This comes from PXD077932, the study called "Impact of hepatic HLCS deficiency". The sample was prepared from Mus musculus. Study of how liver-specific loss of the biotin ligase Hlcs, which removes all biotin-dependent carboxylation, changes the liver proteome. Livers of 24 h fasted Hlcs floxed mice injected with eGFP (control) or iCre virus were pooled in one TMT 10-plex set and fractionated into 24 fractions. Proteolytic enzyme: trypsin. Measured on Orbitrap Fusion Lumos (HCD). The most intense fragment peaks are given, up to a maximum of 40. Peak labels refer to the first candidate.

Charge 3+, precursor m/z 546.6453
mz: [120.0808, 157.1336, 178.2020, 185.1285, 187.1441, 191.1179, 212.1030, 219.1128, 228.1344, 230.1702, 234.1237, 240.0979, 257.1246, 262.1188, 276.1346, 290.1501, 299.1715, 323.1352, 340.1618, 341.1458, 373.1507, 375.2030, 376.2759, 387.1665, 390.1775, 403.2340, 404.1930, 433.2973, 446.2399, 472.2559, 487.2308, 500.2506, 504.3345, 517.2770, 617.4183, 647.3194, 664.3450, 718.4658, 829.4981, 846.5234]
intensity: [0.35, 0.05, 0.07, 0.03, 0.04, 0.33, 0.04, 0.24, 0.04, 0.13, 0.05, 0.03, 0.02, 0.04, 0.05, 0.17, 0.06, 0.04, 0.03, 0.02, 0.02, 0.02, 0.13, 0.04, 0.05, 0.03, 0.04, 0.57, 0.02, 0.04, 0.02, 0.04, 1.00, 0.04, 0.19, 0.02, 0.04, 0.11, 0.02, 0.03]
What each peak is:
- 120.0808: imm. F
- 157.1336: internal AL-28
- 185.1285: internal AL
- 191.1179: a2
- 219.1128: b2
- 228.1344: internal LN
- 230.1702: tag ion
- 234.1237: internal NF-28
- 257.1246: internal QQ
- 262.1188: internal NF
- 276.1346: internal FQ
- 290.1501: b3
- 299.1715: internal ALN
- 375.2030: internal LNF
- 376.2759: y1
- 390.1775: internal NFQ
- 403.2340: b4
- 404.1930: internal FQQ
- 433.2973: y2
- 446.2399: internal FALN
- 500.2506: b5-17
- 504.3345: y3
- 517.2770: b5
- 617.4183: y4
- 647.3194: b6-17
- 664.3450: b6
- 718.4658: y5
- 829.4981: y6-17
- 846.5234: y6
ID: AFALNFQQTIAGK[TMT6plex] (prob. 0.99)
PTMs: a TMT 6/10/11-plex tag on K13
Theoretical neutral mass: 1636.9140 Da
Error: +0.1 ppm
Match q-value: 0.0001
Protein match: Microsomal triglyceride transfer protein large subunit (Mttp, O08601)
Location: 237-249
Species: Mus musculus
Precursor neutral mass: 1636.914 Da
Residues whose order the peaks leave open: A1-F2